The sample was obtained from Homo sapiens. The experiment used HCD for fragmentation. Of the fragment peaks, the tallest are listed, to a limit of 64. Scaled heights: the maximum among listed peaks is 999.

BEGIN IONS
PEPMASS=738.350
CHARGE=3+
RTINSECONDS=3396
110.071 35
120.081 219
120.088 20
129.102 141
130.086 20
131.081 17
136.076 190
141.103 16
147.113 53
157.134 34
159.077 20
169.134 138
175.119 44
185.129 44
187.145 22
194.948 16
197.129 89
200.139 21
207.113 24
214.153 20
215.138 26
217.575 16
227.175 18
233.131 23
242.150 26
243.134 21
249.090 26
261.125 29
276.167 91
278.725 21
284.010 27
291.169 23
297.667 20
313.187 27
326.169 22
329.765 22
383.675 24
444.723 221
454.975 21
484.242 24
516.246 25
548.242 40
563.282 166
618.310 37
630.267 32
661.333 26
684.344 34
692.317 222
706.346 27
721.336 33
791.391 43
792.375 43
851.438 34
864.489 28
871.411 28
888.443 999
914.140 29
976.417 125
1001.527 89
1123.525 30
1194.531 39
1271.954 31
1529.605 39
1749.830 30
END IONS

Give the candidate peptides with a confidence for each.
GETM[Oxidation]IIMDSFALPVEGTETR (prob. 90%)

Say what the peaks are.
| m/z | ion |
|---|---|
| 120.081 | Imm-F |
| 157.134 | int AL-CO |
| 159.077 | a2 |
| 169.134 | int PV-CO |
| 175.119 | y1 |
| 185.129 | int AL |
| 197.129 | int PV |
| 227.175 | int II |
| 233.131 | int M[Oxidation]I-CO |
| 249.090 | int TM[Oxidation] |
| 261.125 | int M[Oxidation]I |
| 276.167 | y2 |
| 326.169 | int PVE |
| 444.723 | y8^2 |
| 484.242 | b5-CH4SO |
| 548.242 | b5 |
| 563.282 | y5 |
| 661.333 | b6 |
| 692.317 | y6 |
| 791.391 | y7 |
| 792.375 | b7 |
| 871.411 | y8-NH3 |
| 888.443 | y8 |
| 976.417 | b9-H2O |
| 1001.527 | y9 |
| 1194.531 | b11-H2O |